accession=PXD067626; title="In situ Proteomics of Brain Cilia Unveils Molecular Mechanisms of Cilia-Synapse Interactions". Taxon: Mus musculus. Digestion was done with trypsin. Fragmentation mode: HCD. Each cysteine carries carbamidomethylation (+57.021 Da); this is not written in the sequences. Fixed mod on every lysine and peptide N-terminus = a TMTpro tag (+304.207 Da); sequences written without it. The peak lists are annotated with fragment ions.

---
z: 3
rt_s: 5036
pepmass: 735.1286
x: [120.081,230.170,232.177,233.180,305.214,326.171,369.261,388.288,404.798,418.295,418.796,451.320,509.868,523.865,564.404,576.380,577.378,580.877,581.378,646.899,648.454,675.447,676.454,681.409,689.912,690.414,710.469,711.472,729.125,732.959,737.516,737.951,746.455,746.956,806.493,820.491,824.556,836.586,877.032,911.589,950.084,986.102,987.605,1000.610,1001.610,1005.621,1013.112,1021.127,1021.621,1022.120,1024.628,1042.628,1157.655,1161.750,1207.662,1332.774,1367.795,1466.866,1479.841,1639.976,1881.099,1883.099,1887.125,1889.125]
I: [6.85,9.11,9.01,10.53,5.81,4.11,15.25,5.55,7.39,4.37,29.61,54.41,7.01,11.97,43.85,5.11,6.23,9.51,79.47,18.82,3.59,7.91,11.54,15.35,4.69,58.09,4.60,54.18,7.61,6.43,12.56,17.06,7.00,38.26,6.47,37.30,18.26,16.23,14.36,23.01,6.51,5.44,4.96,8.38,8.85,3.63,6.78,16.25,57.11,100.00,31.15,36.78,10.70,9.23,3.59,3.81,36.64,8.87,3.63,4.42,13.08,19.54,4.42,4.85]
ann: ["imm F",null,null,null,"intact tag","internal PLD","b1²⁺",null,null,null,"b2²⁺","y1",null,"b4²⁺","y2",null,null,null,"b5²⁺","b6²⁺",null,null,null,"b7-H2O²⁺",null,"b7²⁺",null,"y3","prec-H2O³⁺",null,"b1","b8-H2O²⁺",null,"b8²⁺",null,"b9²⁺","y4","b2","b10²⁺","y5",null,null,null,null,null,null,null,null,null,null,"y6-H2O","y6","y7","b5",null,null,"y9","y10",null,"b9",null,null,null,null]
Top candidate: KVPLDMSLFLK
Match confidence: 0.99
Modifications: only the fixed ones
Mass error: +0.4 ppm
Bonds covered: 9 of 10
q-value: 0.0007
Protein match: Unconventional myosin-Va (Myo5a, Q99104)
Protein positions: 1147-1157
Neutral mass: 2202.364 Da
Residues the ladder does not order: P3-L4